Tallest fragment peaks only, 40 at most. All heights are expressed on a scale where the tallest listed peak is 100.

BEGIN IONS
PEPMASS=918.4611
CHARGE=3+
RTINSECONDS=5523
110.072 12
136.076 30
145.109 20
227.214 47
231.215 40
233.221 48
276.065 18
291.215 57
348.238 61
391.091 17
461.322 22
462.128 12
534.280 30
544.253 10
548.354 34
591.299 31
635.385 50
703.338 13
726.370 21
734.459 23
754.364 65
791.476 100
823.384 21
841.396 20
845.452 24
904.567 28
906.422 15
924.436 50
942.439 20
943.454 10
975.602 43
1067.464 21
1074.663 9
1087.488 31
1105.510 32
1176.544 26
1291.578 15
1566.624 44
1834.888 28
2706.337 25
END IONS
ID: (itraq4)-NFQGYSTYADC(cam)DLVAIGVSSIGK(itraq4)
P(correct): 99%
PTMs: an iTRAQ 4-plex tag on the N-terminus, carbamidomethylation on C11 and an iTRAQ 4-plex tag on K23 | Calculated monoisotopic mass: 2752.3622 Da | Precursor mass error: -0.3 ppm | Measured neutral mass: 2752.361 Da | Residues whose order the peaks leave open: N1-Q3, C11-D12
What each peak is:
* 136.076 = immonium Y
* 145.109 = cleaved tag
* 276.065 = internal DC(cam)
* 291.215 = y1
* 348.238 = y2
* 391.091 = internal DC(cam)D
* 461.322 = y3
* 462.128 = internal ADC(cam)D
* 534.280 = b3
* 548.354 = y4
* 591.299 = b4
* 635.385 = y5
* 726.370 = a5
* 734.459 = y6
* 754.364 = b5
* 791.476 = y7
* 823.384 = b6-H2O
* 841.396 = b6
* 904.567 = y8
* 924.436 = b7-H2O
* 942.439 = b7
* 975.602 = y9
* 1074.663 = y10
* 1087.488 = b8-H2O
* 1105.510 = b8
* 1176.544 = b9
* 1291.578 = b10
* 1566.624 = b12

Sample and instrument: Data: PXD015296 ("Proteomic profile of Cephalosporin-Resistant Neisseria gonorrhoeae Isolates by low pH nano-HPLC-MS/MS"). The origin of the sample is Neisseria gonorrhoeae. The sample: material: cells; medium: GC agar; time: 20 h growth; extract: whole-cell lysate, tryptic peptides; itraq channels: reference strain ATCC 49226 (114) and three cephalosporin-resistant clinical isolates (115, 116, 117). The digesting enzyme was trypsin. The spectra were recorded on Q Exactive.